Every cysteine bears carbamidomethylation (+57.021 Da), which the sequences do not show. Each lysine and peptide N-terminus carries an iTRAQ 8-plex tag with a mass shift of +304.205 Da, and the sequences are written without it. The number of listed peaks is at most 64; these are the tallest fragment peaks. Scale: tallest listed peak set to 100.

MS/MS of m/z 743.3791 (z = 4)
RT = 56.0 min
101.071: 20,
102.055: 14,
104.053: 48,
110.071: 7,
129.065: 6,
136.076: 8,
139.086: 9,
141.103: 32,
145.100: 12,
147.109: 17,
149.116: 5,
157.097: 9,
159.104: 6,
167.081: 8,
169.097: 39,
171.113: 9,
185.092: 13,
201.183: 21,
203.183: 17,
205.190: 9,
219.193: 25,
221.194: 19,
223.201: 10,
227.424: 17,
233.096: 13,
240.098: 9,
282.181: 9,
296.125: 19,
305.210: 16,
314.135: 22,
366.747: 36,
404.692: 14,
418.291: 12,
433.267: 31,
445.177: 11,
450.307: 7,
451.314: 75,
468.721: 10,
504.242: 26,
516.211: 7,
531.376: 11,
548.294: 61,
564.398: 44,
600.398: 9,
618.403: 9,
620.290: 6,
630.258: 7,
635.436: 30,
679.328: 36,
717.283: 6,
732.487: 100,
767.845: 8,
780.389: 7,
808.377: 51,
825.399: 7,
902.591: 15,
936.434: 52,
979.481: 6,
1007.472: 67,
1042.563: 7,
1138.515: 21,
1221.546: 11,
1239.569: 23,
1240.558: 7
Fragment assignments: 451.31: y1; 564.40: y2; 635.44: y3; 732.49: y4; 366.75: y4^2; 902.59: y6; 433.27: b1; 548.29: b2; 679.33: b3; 808.38: b4; 936.43: b5; 1007.47: b6; 1138.52: b7; 618.40: y3-17; 1221.55: b8-18; 979.48: a6; 157.10: internal-PS-28; 167.08: internal-PS-18; 169.10: internal-PA; 171.11: internal-LG; 185.09: internal-PS; 282.18: internal-LPA; 516.21: internal-PSEMA; 101.07: Imm-Q; 102.06: Imm-E; 104.05: Imm-M; 305.21: tag ion
Peptide call: QDMEQAMTPSEMANSLGLPALK, near certain, 99%
Elemental formula: C112[13C]14H212N32[15N]2O41S3
Cleavages seen: 12 of 21
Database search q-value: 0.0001
Protein match: ADP-ribosylation factor-like protein 1 (ARL1, A0A8C2QQC0)
Precursor neutral mass: 2969.487 Da
Residues whose order the peaks leave open: T8-L16, G17-L18

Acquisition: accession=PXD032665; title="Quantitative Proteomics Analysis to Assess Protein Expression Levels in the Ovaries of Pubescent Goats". Species of origin: Capra hircus. Conditions of this sample: strain: Anhui white goat; material: ovary; itraq mix: prepubertal and pubertal ovaries. The sample was digested using trypsin. Which instrument? Q Exactive HF.